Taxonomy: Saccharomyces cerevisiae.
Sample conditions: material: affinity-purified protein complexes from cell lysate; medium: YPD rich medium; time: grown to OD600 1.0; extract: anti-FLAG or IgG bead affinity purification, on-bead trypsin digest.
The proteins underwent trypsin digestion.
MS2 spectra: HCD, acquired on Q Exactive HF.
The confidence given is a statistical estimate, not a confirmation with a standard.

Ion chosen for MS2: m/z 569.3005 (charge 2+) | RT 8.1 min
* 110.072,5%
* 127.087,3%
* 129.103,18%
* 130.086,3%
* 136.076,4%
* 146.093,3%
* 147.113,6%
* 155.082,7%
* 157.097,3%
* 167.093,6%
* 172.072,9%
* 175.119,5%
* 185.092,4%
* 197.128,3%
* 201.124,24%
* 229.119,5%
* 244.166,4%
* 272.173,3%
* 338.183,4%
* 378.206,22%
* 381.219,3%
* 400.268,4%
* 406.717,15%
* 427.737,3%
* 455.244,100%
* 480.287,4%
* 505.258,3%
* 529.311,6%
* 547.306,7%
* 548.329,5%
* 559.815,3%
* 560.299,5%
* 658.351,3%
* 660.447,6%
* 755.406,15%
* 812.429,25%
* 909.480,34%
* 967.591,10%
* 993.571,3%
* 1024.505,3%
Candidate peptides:
- DLPGPEEKPR (confidence 99%)
Mass error: +3.4 ppm | Matched intensity: 69% | Backbone bonds with an ion: 8 of 9 | From protein: Heat shock protein homolog SSE2 (SSE2, P32590) | Taxon: Saccharomyces cerevisiae | Measured neutral mass: 1136.586 Da | Cleavage: one end was not made by the enzyme | Stretches of unproven order: D1-L2
Assignments:
y1	175.119
y2	272.173
y3	400.268
y4	529.311
y5	658.351
y6	755.406
y6²⁺	378.206
y7	812.429
y7²⁺	406.717
y8	909.480
y8²⁺	455.244
b2	229.119
a2	201.124
precursor-H2O²⁺	560.299
internal PG-CO	127.087
internal PG	155.082